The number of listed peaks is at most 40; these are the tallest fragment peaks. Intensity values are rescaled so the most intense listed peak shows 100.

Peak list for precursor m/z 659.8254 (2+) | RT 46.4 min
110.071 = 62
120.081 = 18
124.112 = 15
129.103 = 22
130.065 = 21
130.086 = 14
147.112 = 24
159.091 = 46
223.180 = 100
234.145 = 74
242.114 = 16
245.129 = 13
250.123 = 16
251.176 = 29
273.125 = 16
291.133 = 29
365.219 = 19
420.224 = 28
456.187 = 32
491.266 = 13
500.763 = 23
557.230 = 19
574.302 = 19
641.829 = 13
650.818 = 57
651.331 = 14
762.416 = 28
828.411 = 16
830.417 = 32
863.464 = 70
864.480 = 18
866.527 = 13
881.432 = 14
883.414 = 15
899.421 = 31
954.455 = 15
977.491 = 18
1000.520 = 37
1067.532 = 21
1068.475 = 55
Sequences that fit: {"[+42.0106]-EFHTTGLAWSK": "99%"}
Mods: acetylation on the N-terminus
Molecular formula: C61H87N15O18
Calculated mass: 1317.6354 Da
Bonds covered: 8 of 10
Stretches of unproven order: T5-L7
Peaks accounted for:
Imm-H	110.07
Imm-F	120.08
y1-H2O	129.10
y1-NH3	130.09
y1	147.11
Imm-W	159.09
y2	234.15
a2	291.13
y3	420.22
b3	456.19
y4	491.27
y9(2+)	500.76
b4	557.23
y10(2+)	574.30
precursor-H2O(2+)	650.82
y7	762.42
y8	863.46
b8	899.42
y9	1000.52

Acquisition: Sample source (organism): Homo sapiens. The peptides come from proteins digested with trypsin. Fragmented using HCD.